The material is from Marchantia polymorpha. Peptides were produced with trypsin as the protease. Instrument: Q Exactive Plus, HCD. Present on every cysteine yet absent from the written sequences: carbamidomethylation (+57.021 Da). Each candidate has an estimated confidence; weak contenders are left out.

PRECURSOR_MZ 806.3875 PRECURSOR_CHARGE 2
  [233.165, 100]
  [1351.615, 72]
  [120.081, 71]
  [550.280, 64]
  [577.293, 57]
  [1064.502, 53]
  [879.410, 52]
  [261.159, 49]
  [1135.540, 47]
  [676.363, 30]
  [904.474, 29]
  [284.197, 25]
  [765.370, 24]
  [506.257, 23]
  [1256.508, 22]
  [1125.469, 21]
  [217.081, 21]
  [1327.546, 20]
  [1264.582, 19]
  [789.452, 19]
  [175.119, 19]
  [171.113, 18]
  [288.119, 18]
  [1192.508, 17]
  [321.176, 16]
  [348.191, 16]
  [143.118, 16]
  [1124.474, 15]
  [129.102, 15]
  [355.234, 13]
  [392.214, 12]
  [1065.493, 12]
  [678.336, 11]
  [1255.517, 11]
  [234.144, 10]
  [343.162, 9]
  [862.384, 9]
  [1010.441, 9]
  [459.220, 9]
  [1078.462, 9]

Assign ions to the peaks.
234.144 is y2 +SK; 321.176 is y3 +S; 392.214 is y4 +A; 506.257 is y5 +N; 577.293 is y6 +A; 676.363 is y7 +V; 789.452 is y8 +L; 904.474 is y9 +D; 1064.502 is y10 +C; 1135.540 is y11 +A; 1264.582 is y12 +E; 1351.615 is y13 +S; 261.159 is b2 +FL; 348.191 is b3 +S; 129.102 is y1-H2O; 459.220 is b4-H2O; 233.165 is a2; 143.118 is int. VA-CO; 171.113 is int. VA; 217.081 is int. SE; 284.197 is int. LVA; 288.119 is int. SEA; 120.081 is imm(F)

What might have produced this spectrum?
FLSEACDLVANASSK
Reliability: firm, 99%
Alternative assignments: none found

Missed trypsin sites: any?
Count: 0.